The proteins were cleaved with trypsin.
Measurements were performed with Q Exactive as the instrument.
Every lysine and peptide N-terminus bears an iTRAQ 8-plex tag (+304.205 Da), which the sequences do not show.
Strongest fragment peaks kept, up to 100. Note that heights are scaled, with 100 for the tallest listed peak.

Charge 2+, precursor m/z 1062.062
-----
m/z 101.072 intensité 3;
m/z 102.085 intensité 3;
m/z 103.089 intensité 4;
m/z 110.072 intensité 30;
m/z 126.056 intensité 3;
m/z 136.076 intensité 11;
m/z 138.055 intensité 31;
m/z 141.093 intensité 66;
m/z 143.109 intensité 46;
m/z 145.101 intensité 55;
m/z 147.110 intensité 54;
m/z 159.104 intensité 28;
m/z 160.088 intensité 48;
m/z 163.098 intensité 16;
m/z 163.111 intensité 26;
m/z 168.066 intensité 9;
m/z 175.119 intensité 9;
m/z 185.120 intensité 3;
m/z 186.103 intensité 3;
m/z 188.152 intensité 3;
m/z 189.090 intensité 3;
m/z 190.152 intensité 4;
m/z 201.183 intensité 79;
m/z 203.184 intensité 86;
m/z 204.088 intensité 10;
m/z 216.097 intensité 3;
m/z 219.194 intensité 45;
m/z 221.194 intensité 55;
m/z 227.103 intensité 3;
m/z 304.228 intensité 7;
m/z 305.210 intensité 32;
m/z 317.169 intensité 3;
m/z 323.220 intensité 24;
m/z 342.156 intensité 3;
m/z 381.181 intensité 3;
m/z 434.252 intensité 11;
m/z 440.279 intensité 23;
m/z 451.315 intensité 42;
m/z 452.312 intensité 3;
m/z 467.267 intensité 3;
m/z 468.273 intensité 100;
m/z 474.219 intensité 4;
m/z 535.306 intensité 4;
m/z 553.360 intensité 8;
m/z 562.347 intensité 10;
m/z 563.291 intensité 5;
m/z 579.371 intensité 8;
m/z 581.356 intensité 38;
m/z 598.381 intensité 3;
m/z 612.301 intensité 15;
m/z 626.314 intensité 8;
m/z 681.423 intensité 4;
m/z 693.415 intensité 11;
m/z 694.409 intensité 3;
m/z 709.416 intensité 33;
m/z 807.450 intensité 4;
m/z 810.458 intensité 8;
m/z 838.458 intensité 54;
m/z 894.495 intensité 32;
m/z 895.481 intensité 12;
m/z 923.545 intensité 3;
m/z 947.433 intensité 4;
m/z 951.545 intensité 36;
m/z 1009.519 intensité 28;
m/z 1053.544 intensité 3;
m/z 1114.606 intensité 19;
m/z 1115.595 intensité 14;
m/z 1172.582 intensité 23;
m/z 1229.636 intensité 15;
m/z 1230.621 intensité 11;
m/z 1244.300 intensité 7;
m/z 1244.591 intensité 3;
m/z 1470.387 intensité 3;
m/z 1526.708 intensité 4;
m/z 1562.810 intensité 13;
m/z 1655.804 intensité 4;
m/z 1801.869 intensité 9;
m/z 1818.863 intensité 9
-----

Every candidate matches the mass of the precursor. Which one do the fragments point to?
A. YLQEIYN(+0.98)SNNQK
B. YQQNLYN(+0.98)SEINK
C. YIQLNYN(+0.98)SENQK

YLQEIYN(+0.98)SNNQK, choice A. Looking at matched b and y ions, we get 14 for A, 2 for B and 6 for C.

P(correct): 99%
Interpreted peaks: y1 = 451.315, y2 = 579.371, y3 = 693.415, y4 = 807.450, y5 = 894.495, y6 = 1009.519, y7 = 1172.582, b1 = 468.273, b2 = 581.356, b3 = 709.416, b4 = 838.458, b5 = 951.545, b6 = 1114.606, b7 = 1229.636, y2-NH3 = 562.347, a1 = 440.279, a2 = 553.360, a3 = 681.423, a4 = 810.458, a5 = 923.545, precursor-NH3++ = 1053.544, immonium Q = 101.072, immonium Y = 136.076, intact tag = 305.210